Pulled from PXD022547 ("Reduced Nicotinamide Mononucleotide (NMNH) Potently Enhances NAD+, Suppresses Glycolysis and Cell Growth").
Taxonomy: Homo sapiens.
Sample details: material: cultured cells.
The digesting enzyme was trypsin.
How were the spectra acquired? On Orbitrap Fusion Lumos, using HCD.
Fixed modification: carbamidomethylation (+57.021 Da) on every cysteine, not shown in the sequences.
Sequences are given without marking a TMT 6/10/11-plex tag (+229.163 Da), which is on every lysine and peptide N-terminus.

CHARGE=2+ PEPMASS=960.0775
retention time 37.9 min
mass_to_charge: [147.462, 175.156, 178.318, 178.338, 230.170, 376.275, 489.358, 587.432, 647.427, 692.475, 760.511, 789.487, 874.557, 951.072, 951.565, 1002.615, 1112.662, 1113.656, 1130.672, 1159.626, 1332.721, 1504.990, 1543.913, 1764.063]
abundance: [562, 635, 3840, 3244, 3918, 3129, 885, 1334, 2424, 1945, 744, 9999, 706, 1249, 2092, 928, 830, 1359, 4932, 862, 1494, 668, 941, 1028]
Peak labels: whole tag at 230.17; y1 at 376.28; y2 at 489.36; b1 at 587.43; y4 at 647.43; y5 at 760.51; b3 at 789.49; y6 at 874.56; parent-H2O(2+) at 951.07; parent-NH3(2+) at 951.57; y7 at 1002.62; y8-H2O at 1112.66; y8-NH3 at 1113.66; y8 at 1130.67; y10 at 1332.72
Assignment: KSN[Deamidated]QQNLGTIK
P(correct): 0.99
Molecular formula: C75[13C]12H150N19[15N]3O25; Calculated mass: 1918.1456 Da; Bonds covered: 8 of 10; Protein match: Ribonucleoside-diphosphate reductase large subunit (RRM1, P23921); Protein positions: 414-424; Protein's organism: Homo sapiens